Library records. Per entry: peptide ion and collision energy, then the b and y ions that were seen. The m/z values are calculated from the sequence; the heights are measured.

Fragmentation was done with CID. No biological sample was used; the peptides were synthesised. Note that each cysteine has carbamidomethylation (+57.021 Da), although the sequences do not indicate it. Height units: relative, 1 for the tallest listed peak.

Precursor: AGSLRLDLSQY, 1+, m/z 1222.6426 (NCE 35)
713.394, 1.000 b7;
1041.569, 0.350 b10;
826.478, 0.140 b8;
485.283, 0.130 b5;
1094.584, 0.110 y9;
913.510, 0.080 b9;
598.367, 0.050 b6;
1007.552, 0.050 y8;
738.367, 0.040 y6;
894.468, 0.040 y7;
397.172, 0.020 y3;
625.283, 0.020 y5;
1151.605, 0.020 y10

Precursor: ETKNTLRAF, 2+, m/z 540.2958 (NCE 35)
475.775, 1.000 y8++;
721.399, 0.625 y6;
425.251, 0.500 y7++;
457.756, 0.500 b8++;
607.356, 0.375 y5;
393.224, 0.250 y3;
506.309, 0.250 y4

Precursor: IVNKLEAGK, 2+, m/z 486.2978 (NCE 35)
759.436, 1.000 y7;
380.222, 0.840 y7++;
429.756, 0.660 y8++;
517.298, 0.420 y5;
275.171, 0.330 y3;
697.424, 0.290 b6;
213.160, 0.260 b2;
455.298, 0.220 b4;
645.393, 0.200 y6;
404.214, 0.180 y4;
858.504, 0.120 y8;
384.734, 0.090 b7++;
327.203, 0.080 b3;
413.245, 0.080 b8++;
568.382, 0.080 b5;
204.134, 0.070 y2;
768.461, 0.070 b7;
825.483, 0.070 b8;
259.153, 0.020 y5++;
147.113, 0.010 y1

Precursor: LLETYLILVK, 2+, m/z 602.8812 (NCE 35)
978.587, 1.000 y8;
849.544, 0.340 y7;
227.175, 0.250 b2;
585.433, 0.210 y5;
359.265, 0.180 y3;
472.349, 0.170 y4;
748.497, 0.170 y6;
733.413, 0.090 b6;
846.497, 0.090 b7;
1058.650, 0.080 b9;
356.218, 0.070 b3;
457.266, 0.060 b4;
489.797, 0.060 y8++;
620.329, 0.060 b5;
959.581, 0.050 b8;
246.181, 0.040 y2;
1091.671, 0.040 y9;
546.339, 0.030 y9++

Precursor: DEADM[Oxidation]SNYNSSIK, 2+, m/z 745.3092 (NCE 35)
623.274, 1.000 y11++;
912.442, 0.690 y8;
1174.505, 0.420 y10;
548.304, 0.360 y5;
1059.478, 0.360 y9;
711.367, 0.340 y6;
825.410, 0.320 y7;
578.176, 0.240 b5;
434.261, 0.220 y4;
942.315, 0.180 b8;
245.077, 0.160 b2;
1245.542, 0.160 y11;
347.229, 0.140 y3;
431.141, 0.140 b4;
587.756, 0.140 y10++;
1056.357, 0.120 b9;
1343.506, 0.110 b12;
316.114, 0.090 b3;
530.242, 0.090 y9++;
665.208, 0.090 b6;
1143.390, 0.090 b10;
779.251, 0.080 b7;
260.197, 0.040 y2;
687.796, 0.040 y12++;
1230.422, 0.040 b11;
413.209, 0.030 y7++

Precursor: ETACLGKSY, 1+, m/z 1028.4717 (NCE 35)
847.398, 1.000 b8;
760.366, 0.350 b7;
454.230, 0.290 y4;
798.381, 0.240 y7;
727.344, 0.230 y6;
575.249, 0.210 b5;
632.271, 0.190 b6;
899.429, 0.170 y8;
567.314, 0.160 y5;
397.208, 0.100 y3;
462.165, 0.080 b4

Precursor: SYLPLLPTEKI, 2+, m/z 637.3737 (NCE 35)
910.561, 1.000 y8;
587.340, 0.820 y5;
687.408, 0.610 b6;
512.326, 0.370 y9++;
455.784, 0.360 y8++;
700.424, 0.330 y6;
251.103, 0.310 b2;
364.187, 0.280 b3;
574.324, 0.230 b5;
1023.645, 0.110 y9;
813.508, 0.040 y7;
461.239, 0.030 b4;
490.287, 0.020 y4;
593.858, 0.020 y10++;
571.826, 0.010 b10++

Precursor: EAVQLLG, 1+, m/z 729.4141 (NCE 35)
654.382, 1.000 b6;
541.298, 0.270 b5;
428.214, 0.040 b4;
430.266, 0.030 y4;
529.334, 0.020 y5

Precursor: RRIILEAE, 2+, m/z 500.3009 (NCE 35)
391.256, 1.000 b6++;
426.294, 0.250 b3;
313.210, 0.160 b2;
326.734, 0.120 b5++;
219.098, 0.080 y2;
270.192, 0.050 b4++;
148.060, 0.030 y1;
574.308, 0.030 y5;
652.462, 0.030 b5;
348.140, 0.020 y3;
461.224, 0.020 y4;
539.378, 0.020 b4;
781.504, 0.020 b6;
843.493, 0.020 y7;
687.392, 0.010 y6;
852.541, 0.010 b7

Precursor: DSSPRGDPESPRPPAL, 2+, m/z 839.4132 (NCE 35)
963.526, 1.000 y9;
781.900, 0.960 y15++;
715.301, 0.790 b7;
773.866, 0.250 b15++;
600.274, 0.220 b6;
737.430, 0.170 y7;
1028.428, 0.140 b10;
650.398, 0.080 y6;
941.396, 0.080 b9;
738.347, 0.070 b14++;
397.245, 0.060 y4;
641.295, 0.040 b12++;
694.868, 0.030 y13++;
1135.574, 0.030 y11;
471.202, 0.020 b9++;
543.252, 0.020 b5;
812.353, 0.020 b8;
646.341, 0.010 y12++;
1281.582, 0.010 b12